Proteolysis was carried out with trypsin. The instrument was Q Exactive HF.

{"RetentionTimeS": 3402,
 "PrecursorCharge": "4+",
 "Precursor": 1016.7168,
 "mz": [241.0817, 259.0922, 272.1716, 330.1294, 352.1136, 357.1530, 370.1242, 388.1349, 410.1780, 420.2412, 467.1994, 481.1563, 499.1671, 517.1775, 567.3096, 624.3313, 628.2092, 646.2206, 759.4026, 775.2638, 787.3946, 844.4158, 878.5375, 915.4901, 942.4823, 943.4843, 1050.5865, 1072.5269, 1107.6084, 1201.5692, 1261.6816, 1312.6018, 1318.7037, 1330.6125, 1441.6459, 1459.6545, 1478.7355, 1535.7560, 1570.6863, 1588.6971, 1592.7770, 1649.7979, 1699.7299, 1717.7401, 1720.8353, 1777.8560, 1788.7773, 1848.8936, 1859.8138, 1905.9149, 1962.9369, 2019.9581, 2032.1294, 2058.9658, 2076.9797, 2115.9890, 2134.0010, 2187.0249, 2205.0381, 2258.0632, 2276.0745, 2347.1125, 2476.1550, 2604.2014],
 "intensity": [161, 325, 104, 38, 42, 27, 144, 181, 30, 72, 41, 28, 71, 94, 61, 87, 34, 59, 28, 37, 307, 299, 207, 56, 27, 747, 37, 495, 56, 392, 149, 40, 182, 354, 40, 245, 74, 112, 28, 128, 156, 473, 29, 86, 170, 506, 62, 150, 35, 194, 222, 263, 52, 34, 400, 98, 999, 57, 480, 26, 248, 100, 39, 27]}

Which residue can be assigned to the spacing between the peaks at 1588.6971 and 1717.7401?
Here the gap is 129.0430, a match for glutamate (E) with its residue mass of 129.0426.

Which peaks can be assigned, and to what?
| m/z | ion |
|---|---|
| 2134.00 | y23 |
| 943.48 | b6 |
| 1777.86 | y17 |
| 1072.53 | b7 |
| 2205.04 | y24 |
| 1649.80 | y15 |
| 2076.98 | y22 |
| 1201.57 | b8 |
| 1330.61 | b9 |
| 259.09 | internal-EE |
| 787.39 | b4 |
| 844.42 | b5 |
| 2019.96 | y21 |
| 2276.07 | y25 |
| 1459.65 | b10 |
| 1962.94 | y20 |
| 878.54 | y5 |
| 1905.91 | y19 |
| 1318.70 | y11 |
| 388.13 | internal-EEE |
| 1720.84 | y16 |
| 241.08 | internal-EE-H2O |
| 1592.78 | y14 |
| 1848.89 | y18 |
| 1261.68 | y10 |
| 370.12 | internal-EEE-H2O |
| 1588.70 | b11 |
| 1535.76 | y13 |
| 272.17 | y2 |
| 2347.11 | y26 |
| 2115.99 | y23-H2O |
| 517.18 | internal-EEEE |
| 624.33 | b3 |
| 1717.74 | b12 |
| 1478.74 | y12 |
| 420.24 | b1 |
| 1788.78 | b13 |
| 567.31 | b2 |
| 2187.02 | y24-H2O |
| 915.49 | a6 |
| 1107.61 | y8 |
| 1441.65 | b10-H2O |
| 1312.60 | b9-H2O |
| 2476.16 | y27 |
| 330.13 | internal-EEA |
| 1050.59 | y7 |
| 1859.81 | b14 |
| 2058.97 | y22-H2O |
| 1699.73 | b12-H2O |
| 1570.69 | b11-H2O |
| 759.40 | a4 |
| 2258.06 | y25-H2O |

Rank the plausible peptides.
(+304.21)-DFGYGVEEEEEEAAAGGGGGAGAGGGC(+57.02)GPGGGDSSK(+304.21)PR
Reliability: 0.99
Could also be: nothing close

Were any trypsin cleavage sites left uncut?
No missed cleavages.

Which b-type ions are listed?
b1, b2, b3, b4, b5, b6, b7, b8, b9, b10, b11, b12, b13 and b14.